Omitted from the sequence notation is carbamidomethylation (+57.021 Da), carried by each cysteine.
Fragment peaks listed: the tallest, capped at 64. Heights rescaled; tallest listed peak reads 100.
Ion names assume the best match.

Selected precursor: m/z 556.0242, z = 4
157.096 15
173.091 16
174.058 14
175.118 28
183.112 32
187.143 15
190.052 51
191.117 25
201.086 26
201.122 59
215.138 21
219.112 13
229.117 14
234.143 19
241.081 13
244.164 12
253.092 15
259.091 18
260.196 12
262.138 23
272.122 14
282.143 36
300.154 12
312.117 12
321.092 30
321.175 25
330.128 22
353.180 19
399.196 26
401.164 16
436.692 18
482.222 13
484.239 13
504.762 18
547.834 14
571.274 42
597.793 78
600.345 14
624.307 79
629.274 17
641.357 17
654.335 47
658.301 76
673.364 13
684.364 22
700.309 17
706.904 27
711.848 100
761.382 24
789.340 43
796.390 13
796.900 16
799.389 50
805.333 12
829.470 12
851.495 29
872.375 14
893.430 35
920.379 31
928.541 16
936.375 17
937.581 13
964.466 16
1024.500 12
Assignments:
262.138 → y2
399.196 → y3
624.307 → y5
504.762 → y8++
597.793 → y10++
654.335 → y11++
711.848 → y12++
761.382 → y13++
796.900 → y14++
229.117 → b2
300.154 → b3
629.274 → b6
700.309 → b7
282.143 → b3-H2O
353.180 → b4-H2O
482.222 → b5-H2O
201.122 → a2
272.122 → internal AAE
312.117 → internal AEE-H2O
330.128 → internal AEE
401.164 → internal AAEE
Assignment: EVAAEEAVDIGELRDPQHDK
How sure: near certain
Molecular formula: C93H149N27O36
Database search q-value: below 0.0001
Organism: Sparus aurata
Observed mass: 2220.068 Da
Order taken from the database: E1-V2, A4-E6, G11-E12, L13-D15, P16-Q17, D19-K20

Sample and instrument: The analysed material came from Sparus aurata. The sample: material: skin mucus; treatment: hypoxia. Enzyme: trypsin. Instrument of acquisition: Q Exactive.